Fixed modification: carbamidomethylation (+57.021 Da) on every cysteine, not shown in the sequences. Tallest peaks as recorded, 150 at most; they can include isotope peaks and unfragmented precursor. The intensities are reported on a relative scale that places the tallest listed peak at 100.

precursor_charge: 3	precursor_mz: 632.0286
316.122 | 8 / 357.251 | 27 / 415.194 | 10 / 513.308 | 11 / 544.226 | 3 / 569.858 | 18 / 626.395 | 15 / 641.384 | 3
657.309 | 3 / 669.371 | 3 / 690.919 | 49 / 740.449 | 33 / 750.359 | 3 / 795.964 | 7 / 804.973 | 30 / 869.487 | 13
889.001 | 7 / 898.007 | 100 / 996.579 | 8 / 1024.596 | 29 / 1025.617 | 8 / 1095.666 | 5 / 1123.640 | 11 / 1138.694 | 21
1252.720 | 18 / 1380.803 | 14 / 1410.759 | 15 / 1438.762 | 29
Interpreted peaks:
  357.251 y3
  1025.617 y10
  513.308 y10++
  1138.694 y11
  569.858 y11++
  626.395 y12++
  1380.803 y13
  690.919 y13++
  740.449 y14++
  804.973 y15++
  869.487 y16++
  898.007 y17++
  1438.762 b14
  795.964 y15-H2O++
  889.001 y17-H2O++
  1410.759 a14
Possible sequences:
  VGEEVEILGLREGGVPLK: firm
Modifications: none | Calculated mass: 1893.0571 Da | Mass error: +3.6 ppm | Bond coverage: 10 of 17 | Measured neutral mass: 1893.064 Da | Order taken from the database: G9-G14, P16-K18

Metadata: Sample: Arabidopsis thaliana. Experimental condition: strain: Col-0; time: 2.5 weeks growth; medium: soil, 16 hour photoperiod. Protein digestion was performed with trypsin. The instrument in this experiment was Q Exactive.